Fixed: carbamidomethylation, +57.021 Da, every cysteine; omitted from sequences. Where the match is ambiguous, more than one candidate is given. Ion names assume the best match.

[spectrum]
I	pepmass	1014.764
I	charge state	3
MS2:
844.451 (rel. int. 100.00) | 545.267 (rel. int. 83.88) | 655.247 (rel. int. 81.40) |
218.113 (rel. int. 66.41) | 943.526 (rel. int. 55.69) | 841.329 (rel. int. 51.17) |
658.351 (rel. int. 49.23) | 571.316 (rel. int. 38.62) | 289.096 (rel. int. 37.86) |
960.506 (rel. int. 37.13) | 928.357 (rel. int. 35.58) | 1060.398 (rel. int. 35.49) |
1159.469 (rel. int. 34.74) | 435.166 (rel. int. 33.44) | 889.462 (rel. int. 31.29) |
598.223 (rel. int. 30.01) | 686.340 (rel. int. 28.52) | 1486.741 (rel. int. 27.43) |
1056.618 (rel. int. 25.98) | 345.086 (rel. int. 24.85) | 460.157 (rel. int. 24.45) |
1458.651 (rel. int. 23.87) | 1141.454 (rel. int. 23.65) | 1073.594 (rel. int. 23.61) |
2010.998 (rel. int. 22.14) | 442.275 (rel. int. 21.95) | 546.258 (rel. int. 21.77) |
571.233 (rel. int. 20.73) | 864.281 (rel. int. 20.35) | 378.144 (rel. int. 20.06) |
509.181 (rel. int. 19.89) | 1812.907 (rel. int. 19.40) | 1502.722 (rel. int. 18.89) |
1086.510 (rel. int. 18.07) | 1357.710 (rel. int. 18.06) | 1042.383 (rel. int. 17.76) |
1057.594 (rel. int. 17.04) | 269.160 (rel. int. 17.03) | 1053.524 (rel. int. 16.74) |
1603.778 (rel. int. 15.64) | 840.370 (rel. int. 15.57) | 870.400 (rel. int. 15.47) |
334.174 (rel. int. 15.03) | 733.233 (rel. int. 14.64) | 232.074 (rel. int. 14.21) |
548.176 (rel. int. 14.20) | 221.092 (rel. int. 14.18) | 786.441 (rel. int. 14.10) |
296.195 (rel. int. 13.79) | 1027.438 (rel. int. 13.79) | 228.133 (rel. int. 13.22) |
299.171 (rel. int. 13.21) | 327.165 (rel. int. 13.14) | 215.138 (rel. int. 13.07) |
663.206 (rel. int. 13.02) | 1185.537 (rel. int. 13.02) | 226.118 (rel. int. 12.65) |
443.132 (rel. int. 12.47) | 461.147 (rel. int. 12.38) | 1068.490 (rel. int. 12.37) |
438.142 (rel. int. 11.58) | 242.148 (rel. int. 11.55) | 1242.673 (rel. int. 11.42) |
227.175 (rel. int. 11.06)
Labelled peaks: 218.113 y2 +AQ, 378.144 y3 +C, 435.166 y4 +G, 598.223 y5 +Y, 655.247 y6 +G, 841.329 y7 +W, 928.357 y8 +S, 1027.438 y9 +V, 548.176 b5, 663.206 b6 +D, 864.281 b9 +SGG, 1060.398 b11 +PV, 1159.469 b12 +V, 345.086 b3-H2O, 1042.383 b11-H2O, 1141.454 b12-H2O, 289.096 internal GCA, 296.195 internal PVV, 299.171 internal GQL, 438.142 internal GYGC, 460.157 internal CNGQ, 461.147 internal CQGD
Best candidate: DSCQGDSGGPVVCNGQLQGVVSWGYGCAQ (0.90)
Chemical formula: C124H188N38O46S3
Theoretical neutral mass: 3041.2702 Da
Share of listed intensity explained: 39%
Species: Mus musculus
Measured neutral mass: 3041.270 Da
Residues whose order the peaks leave open: D1-G5, S7-G9, P10-V11, C13-V20, A28-Q29

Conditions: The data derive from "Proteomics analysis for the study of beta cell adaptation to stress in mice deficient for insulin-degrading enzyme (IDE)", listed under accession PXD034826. The sample derives from Mus musculus. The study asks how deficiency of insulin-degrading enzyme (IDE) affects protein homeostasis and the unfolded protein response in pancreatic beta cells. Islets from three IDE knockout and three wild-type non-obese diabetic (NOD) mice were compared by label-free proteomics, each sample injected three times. Conditions of this sample: strain: NOD; material: pancreatic islets. Proteolysis: trypsin. The instrument in this experiment was timsTOF. Where isotope peaks gave a fragment's charge, it was converted to its singly charged m/z.